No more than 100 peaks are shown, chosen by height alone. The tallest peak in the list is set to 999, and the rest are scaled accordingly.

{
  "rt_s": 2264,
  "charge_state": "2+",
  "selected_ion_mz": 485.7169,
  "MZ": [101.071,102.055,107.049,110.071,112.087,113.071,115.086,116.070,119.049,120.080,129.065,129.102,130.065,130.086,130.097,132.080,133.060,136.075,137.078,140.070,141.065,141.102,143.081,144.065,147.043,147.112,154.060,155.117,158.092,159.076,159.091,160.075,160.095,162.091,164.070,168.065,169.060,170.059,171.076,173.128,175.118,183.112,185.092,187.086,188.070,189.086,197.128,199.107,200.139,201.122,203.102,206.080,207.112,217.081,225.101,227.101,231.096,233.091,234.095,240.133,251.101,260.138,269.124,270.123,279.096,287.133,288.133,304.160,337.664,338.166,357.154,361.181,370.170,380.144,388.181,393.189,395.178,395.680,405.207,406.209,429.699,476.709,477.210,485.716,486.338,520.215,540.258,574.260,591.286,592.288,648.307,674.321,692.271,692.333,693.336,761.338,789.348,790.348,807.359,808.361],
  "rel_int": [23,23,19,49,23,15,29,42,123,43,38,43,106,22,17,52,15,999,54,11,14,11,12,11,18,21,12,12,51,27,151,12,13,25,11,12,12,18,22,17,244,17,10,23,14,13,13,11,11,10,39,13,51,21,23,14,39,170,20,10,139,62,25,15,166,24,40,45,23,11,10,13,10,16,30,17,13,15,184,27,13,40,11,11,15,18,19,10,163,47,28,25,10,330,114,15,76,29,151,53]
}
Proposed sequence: YDTWTER
Assignment confidence: 99%
Elemental formula: C43H59N11O15
Cleavages seen: 6 of 6
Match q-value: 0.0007
Organism: Brugia malayi
Precursor neutral mass: 969.419 Da
Identified fragments:
imm. Y 136.075
y5 692.333
y1 175.118
y3 405.207
b2 279.096
y4 591.286
y6 807.359
imm. W 159.091
a2 251.101
y5 13C 693.336
y6-H2O 789.348
int(TW-CO) 260.138
imm. Y 13C 137.078
y6 13C 808.361
y1-NH3 158.092
y4 13C 592.288
y2 304.160
int(TW) 288.133
parent-H2O++ 476.709
int(TE) 231.096
int(TE-CO) 203.102
y3-NH3 388.181
y6-H2O 13C 790.348
y3 13C 406.209
y5-H2O 674.321
y2-NH3 287.133
imm. E 102.055
imm. R-NH3 112.087
y5-H2O++ 337.664
int(DT) 217.081
b3 380.144
int(TW-H2O) 270.123
int(DT-CO) 189.086
imm. W 13C 160.095
y6-H2O++ 395.178
parent++ 485.716
y5-H2O++ 13C 338.166
parent-H2O++ 13C 477.210
y4-NH3 574.260

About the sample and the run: This sample is of Brugia malayi origin. Conditions of this sample: material: microfilariae; time: microfilariae; treatment: PNGase F deglycosylation in 18O water; extract: total tryptic peptides (no enrichment). The proteins had been digested by trypsin. Peptides were fragmented with HCD and the spectra were recorded on Q Exactive.